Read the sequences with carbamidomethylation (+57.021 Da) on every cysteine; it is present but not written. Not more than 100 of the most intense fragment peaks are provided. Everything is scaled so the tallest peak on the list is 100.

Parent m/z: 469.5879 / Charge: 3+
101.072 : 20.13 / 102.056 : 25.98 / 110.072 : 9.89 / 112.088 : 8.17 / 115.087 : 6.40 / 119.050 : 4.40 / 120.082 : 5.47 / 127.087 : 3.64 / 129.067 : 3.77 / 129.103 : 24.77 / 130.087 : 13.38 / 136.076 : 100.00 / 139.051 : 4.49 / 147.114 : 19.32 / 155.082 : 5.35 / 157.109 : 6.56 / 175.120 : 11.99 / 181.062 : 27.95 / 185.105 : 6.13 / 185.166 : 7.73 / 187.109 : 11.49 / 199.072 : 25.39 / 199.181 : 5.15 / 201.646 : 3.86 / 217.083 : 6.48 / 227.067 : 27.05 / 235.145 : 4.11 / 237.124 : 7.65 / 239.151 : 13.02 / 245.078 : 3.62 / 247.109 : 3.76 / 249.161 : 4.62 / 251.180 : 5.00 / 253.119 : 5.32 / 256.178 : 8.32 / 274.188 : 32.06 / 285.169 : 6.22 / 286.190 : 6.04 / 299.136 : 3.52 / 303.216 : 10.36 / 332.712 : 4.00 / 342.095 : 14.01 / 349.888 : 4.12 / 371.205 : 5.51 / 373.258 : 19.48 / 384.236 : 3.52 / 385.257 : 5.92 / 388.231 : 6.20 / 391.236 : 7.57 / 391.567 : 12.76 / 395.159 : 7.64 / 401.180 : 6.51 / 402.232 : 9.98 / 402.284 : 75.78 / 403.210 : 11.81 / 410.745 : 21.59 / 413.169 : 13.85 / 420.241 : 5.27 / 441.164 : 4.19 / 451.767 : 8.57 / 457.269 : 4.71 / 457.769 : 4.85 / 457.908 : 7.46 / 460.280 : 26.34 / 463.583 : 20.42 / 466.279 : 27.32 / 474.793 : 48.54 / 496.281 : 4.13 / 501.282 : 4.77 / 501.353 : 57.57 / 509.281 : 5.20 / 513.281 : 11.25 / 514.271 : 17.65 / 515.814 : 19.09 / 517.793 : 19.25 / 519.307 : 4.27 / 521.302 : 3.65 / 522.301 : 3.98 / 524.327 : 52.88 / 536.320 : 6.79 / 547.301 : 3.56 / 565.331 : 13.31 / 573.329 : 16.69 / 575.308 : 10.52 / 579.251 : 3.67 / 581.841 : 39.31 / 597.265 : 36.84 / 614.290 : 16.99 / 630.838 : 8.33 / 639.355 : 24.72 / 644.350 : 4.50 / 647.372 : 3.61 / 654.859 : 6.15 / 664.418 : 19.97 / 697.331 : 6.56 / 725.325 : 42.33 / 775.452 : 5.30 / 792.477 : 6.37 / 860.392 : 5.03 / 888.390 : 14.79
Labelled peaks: 147.114 y1, 303.216 y2, 402.284 y3, 201.646 y3^2+, 501.353 y4, 251.180 y4^2+, 664.418 y5, 332.712 y5^2+, 792.477 y6, 474.793 y7^2+, 524.327 y8^2+, 349.888 y8^3+, 581.841 y9^2+, 639.355 y10^2+, 245.078 b2, 129.103 y1-H2O, 130.087 y1-NH3, 286.190 y2-NH3, 385.257 y3-NH3, 775.452 y6-NH3, 388.231 y6-NH3^2+, 466.279 y7-NH3^2+, 515.814 y8-NH3^2+, 573.329 y9-NH3^2+, 630.838 y10-NH3^2+, 227.067 b2-H2O, 342.095 b3-H2O, 441.164 b4-H2O, 597.265 b5-H2O, 299.136 b5-H2O^2+, 725.325 b6-H2O, 888.390 b7-H2O, 102.056 a1, 217.083 a2, 463.583 precursor-H2O^3+, 256.178 internal VR, 285.169 internal RQ, 371.205 internal DVR, 384.236 internal VRQ, 547.301 internal VRQY, 101.072 immonium Q, 112.088 immonium R-NH3, 136.076 immonium Y
Proposed sequence: EDDVRQYVVRK
Probability: 0.99
Elemental formula: C60H99N19O20; Intensity explained: 62%; Bond coverage: 10 of 10; Protein: Small ribosomal subunit protein eS6 (RPS6, P62753); Protein positions: 150-160; Protein's organism: Homo sapiens

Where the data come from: The origin of the sample is Homo sapiens. Recorded for this sample: method: Q Exactive, LC-MS/MS. The protein sample was treated with trypsin for digestion. Precursors were fragmented using HCD.